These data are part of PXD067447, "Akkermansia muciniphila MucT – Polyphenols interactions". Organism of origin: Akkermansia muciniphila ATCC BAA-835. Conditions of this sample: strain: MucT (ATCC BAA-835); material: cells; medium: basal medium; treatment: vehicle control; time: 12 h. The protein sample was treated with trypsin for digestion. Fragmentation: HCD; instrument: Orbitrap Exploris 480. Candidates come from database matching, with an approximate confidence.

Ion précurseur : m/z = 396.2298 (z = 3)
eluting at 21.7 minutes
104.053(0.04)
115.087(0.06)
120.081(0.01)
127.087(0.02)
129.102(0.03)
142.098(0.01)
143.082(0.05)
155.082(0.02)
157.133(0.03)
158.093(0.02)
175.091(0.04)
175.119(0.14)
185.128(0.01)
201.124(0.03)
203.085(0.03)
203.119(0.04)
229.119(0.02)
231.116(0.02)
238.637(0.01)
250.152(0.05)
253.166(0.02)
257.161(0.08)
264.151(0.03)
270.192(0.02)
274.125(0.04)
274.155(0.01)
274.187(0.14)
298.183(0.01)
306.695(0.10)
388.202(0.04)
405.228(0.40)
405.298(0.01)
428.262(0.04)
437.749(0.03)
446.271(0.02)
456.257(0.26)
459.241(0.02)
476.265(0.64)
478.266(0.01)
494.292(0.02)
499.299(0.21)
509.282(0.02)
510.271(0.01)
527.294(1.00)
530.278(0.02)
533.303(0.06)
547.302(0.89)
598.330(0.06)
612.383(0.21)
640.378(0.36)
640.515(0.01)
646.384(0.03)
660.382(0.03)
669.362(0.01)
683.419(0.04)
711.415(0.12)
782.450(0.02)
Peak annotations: 104.053 -> imm. M, 115.087 -> int. AA-CO, 127.087 -> b2-NH3(2+), 143.082 -> int. AA, 157.133 -> int. AI-CO, 158.093 -> y1-NH3, 175.091 -> int. AM-CO, 175.119 -> y1, 185.128 -> int. AI, 203.085 -> int. AM, 203.119 -> y3(2+), 231.116 -> int. MV, 238.637 -> y4(2+), 253.166 -> b2-NH3, 257.161 -> y2-NH3, 264.151 -> b5(2+), 270.192 -> b2, 274.155 -> y5(2+), 274.187 -> y2, 388.202 -> y3-NH3, 405.228 -> y3, 428.262 -> a4, 456.257 -> b4, 476.265 -> y4, 499.299 -> a5, 509.282 -> b5-H2O, 510.271 -> b5-NH3, 527.294 -> b5, 530.278 -> y5-NH3, 547.302 -> y5, 612.383 -> a6, 640.378 -> b6, 660.382 -> y6, 683.419 -> a7, 711.415 -> b7, 782.450 -> b8
ID: IRGEAIAAMVR
Posterior probability: 99%
Calculated mass: 1185.6652 Da | Bond coverage: 8 of 10 | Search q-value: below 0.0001 | From protein: L-glutamate gamma-semialdehyde dehydrogenase (Amuc_2066, B2UPA5) | Residues: 605-615 | Protein's organism: Akkermansia muciniphila | Stretches of unproven order: I1-R2, G3-E4